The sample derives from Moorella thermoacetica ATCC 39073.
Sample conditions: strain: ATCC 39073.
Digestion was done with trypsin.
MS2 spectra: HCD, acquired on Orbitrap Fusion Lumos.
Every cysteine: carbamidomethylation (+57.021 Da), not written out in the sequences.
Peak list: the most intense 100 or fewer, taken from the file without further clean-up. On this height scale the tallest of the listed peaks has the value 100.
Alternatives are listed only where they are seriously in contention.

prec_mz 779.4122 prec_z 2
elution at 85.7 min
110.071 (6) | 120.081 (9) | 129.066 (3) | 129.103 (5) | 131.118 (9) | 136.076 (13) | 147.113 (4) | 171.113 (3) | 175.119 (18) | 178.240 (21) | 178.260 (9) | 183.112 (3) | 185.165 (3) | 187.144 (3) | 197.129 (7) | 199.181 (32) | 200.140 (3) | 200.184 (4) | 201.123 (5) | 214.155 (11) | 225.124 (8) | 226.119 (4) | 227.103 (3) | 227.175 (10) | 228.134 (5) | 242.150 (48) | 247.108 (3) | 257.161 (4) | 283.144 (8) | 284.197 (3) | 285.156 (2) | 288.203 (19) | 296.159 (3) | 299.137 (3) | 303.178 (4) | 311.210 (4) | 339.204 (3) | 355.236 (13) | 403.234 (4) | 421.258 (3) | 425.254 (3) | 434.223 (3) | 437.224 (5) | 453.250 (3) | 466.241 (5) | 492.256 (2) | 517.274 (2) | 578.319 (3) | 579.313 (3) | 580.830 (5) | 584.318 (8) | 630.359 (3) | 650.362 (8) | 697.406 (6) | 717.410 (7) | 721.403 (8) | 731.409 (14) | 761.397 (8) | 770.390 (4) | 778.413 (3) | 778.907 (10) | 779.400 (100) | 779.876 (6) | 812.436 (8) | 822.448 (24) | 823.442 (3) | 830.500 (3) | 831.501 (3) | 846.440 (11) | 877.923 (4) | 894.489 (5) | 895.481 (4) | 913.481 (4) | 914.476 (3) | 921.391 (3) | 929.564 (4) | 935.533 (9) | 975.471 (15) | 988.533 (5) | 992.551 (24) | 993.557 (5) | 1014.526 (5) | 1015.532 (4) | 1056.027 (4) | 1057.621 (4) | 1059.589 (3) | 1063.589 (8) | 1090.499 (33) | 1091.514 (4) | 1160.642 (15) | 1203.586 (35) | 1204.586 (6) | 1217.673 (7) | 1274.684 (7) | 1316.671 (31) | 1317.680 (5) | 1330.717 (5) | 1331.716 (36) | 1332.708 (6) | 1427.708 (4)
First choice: LQIIDEDTLNDLR 0.99
Elemental formula: C66H112N18O25; Matched intensity: 31%; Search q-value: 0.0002; Species: Moorella thermoacetica; Measured neutral mass: 1556.810 Da; Residues the ladder does not order: L1-Q2
Peak annotations:
242.15: b_2
1203.59: y_10
1090.50: y_9
1316.67: y_11
288.20: y_2
175.12: y_1
975.47: y_8
731.41: y_6
355.24: b_3
214.16: a_2
846.44: y_7
225.12: b_2-NH3
1204.59: y_10 M+1
1317.68: y_11 M+1
1427.71: y_12-NH3
403.23: y_3
630.36: y_5
517.27: y_4